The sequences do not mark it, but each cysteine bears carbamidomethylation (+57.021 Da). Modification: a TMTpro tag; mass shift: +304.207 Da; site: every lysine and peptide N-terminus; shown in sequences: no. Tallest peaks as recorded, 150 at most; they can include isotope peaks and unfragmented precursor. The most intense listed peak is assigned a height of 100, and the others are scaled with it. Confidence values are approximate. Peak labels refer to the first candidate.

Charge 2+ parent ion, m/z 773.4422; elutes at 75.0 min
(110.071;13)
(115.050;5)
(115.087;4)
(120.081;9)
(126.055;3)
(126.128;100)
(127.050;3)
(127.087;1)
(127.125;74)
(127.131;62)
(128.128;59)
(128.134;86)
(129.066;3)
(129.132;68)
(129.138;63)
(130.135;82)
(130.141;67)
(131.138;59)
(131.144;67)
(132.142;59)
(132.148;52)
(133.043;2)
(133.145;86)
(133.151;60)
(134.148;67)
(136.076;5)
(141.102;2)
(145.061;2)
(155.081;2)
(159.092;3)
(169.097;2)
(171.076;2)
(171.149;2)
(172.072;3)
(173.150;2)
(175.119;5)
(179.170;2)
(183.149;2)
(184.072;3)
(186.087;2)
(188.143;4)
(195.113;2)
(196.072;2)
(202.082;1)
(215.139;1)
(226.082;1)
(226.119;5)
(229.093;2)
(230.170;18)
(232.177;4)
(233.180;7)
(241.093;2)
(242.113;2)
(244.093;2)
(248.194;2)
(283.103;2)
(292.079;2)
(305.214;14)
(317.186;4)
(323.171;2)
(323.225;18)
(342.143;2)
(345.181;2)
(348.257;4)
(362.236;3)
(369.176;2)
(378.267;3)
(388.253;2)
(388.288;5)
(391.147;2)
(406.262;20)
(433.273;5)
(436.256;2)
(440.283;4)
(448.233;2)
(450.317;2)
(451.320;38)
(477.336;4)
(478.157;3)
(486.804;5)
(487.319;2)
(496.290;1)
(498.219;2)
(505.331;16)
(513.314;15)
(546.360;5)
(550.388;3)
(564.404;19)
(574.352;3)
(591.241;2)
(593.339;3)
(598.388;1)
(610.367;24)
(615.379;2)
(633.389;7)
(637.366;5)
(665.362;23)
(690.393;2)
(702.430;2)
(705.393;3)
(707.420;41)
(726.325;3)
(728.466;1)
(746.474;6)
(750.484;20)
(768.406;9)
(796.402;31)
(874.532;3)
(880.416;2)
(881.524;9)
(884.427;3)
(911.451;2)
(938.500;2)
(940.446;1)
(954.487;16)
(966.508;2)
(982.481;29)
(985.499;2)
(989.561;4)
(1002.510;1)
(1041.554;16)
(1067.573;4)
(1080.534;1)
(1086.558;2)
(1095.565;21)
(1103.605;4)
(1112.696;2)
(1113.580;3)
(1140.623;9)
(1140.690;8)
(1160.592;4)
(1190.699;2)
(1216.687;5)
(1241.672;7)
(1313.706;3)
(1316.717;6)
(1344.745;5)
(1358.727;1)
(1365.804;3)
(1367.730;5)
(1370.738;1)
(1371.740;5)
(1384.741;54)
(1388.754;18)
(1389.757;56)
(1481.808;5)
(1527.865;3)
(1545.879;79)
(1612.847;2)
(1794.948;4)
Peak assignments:
* 126.128 = reporter
* 128.134 = reporter
* 133.145 = reporter
* 130.135 = reporter
* 1545.879 = p
* 127.125 = reporter
* 129.132 = reporter
* 130.141 = reporter
* 131.144 = reporter
* 134.148 = reporter
* 129.138 = reporter
* 127.131 = reporter
* 133.151 = reporter
* 131.138 = reporter
* 128.128 = reporter
* 132.142 = reporter
* 132.148 = reporter
* 451.320 = y1
* 796.402 = b4
* 982.481 = b5
* 665.362 = b3
* 1095.565 = b6
* 406.262 = b1
* 750.484 = y3
* 564.404 = y2
* 954.487 = a5
* 1041.554 = y5
* 505.331 = b2
* 305.214 = tag ion
* 1140.623 = y6
* 768.406 = a4
* 881.524 = y4
* 637.366 = a3
* 477.336 = a2
* 1067.573 = a6
* 378.267 = a1
* 159.092 = immonium W
* 478.157 = int(CMW)
* 487.319 = b2-H2O
* 133.043 = immonium C(cam)
* 391.147 = int(VCM)
* 591.241 = int(CMWL)
Call: TVCMWLK
How sure: 99%
Molecular formula: C58[13C]14H118N12[15N]4O16S2; Calculated mass: 1544.8704 Da; Cleavages seen: 6 of 6; Protein match: Neuronal pentraxin-1 (Nptx1, P47971); Position in protein: 254-260; Taxon: Rattus norvegicus; Neutral mass: 1544.870 Da; Specificity: one end was not made by the enzyme; Stretches of unproven order: none

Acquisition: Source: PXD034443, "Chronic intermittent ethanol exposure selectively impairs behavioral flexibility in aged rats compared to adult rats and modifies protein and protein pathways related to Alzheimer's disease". Origin (species): Rattus norvegicus. The sample: material: hippocampus; time: young adult (8 weeks old at start); tmt mix: ethanol gavage and water gavage rats; fraction: 21. enzyme=trypsin. Data were collected on Q Exactive HF.